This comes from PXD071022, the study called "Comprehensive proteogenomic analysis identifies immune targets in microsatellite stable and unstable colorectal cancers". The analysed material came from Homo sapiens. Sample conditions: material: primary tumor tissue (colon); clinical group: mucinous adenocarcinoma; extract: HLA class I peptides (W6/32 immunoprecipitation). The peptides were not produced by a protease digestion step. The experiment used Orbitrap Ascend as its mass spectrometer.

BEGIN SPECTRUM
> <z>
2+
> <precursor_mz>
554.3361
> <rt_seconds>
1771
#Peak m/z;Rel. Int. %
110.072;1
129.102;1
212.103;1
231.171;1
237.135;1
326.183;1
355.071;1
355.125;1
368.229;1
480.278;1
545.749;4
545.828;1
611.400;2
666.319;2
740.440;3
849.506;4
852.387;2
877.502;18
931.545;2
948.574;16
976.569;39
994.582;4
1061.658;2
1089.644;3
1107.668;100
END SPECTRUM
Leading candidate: RVINKEHVL
Match probability: 95%
Calculated mass: 1106.6560 Da
Mass error: +1.5 ppm
Share of listed intensity explained: 88%
Bond coverage: 4 of 8
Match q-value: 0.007
Protein: Centromere protein W (CENPW, Q5EE01)
Residues: 68-76
Taxon: Homo sapiens
Precursor neutral mass: 1106.658 Da
Residues whose order the peaks leave open: R1-K5
Peak labels: y2 231.171, y3 368.229, b5 611.400, b6 740.440, b7 877.502, b8 976.569, b8-NH3²⁺ 480.278, a7 849.506, a8 948.574, prec-NH3²⁺ 545.828, prec 1107.668, H immonium 110.072